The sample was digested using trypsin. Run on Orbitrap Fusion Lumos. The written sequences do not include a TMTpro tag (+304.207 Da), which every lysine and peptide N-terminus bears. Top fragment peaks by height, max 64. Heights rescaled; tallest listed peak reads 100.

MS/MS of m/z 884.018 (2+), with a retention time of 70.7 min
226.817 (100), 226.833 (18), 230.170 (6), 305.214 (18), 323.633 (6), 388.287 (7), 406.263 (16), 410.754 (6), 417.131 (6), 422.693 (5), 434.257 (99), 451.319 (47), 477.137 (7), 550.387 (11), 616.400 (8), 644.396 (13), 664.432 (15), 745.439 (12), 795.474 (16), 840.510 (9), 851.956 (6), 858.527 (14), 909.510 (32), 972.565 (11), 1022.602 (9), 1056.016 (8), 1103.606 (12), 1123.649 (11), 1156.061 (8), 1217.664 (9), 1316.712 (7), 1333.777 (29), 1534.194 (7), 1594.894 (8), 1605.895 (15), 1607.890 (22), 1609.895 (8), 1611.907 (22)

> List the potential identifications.
1) EPITINMNVK (99%)

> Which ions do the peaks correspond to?
| m/z | ion |
|---|---|
| 451.319 | y1 |
| 550.387 | y2 |
| 664.432 | y3 |
| 795.474 | y4 |
| 909.510 | y5 |
| 1022.602 | y6 |
| 1123.649 | y7 |
| 1333.777 | y9 |
| 434.257 | b1 |
| 644.396 | b3 |
| 745.439 | b4 |
| 858.527 | b5 |
| 972.565 | b6 |
| 1103.606 | b7 |
| 1217.664 | b8 |
| 1316.712 | b9 |
| 840.510 | b5-H2O |
| 406.263 | a1 |
| 616.400 | a3 |
| 305.214 | whole tag |

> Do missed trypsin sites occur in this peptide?
No missed sites.